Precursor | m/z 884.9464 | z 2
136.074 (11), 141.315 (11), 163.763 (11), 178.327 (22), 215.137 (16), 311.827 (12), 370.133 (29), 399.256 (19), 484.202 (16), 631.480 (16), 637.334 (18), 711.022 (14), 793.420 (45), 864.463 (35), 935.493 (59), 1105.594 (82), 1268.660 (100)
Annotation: 637.334 -> y6+, 793.420 -> y8+ +GV, 864.463 -> y9+ +A, 935.493 -> y10+ +A, 1105.594 -> y12+ +GL, 1268.660 -> y13+ +Y, 370.133 -> b4-H2O+, 484.202 -> b5-NH3+, 136.074 -> imm(Y)
Top hit: ANDSIYGLAAGVFTGNAK [0.90]
PTMs: none
Precursor error: -0.5 ppm
Bond coverage: 6 of 17
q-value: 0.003
Measured neutral mass: 1767.878 Da

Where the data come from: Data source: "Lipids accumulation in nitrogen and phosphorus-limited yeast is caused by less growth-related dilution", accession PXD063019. Species in the dataset: Yarrowia lipolytica and Rhodotorula toruloides. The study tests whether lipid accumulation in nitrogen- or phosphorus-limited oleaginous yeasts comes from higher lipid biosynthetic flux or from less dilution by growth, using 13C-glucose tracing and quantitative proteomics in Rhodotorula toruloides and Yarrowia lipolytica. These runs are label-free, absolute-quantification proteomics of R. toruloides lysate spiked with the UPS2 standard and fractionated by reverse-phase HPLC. Proteolysis: trypsin. Note that fragmentation was by HCD.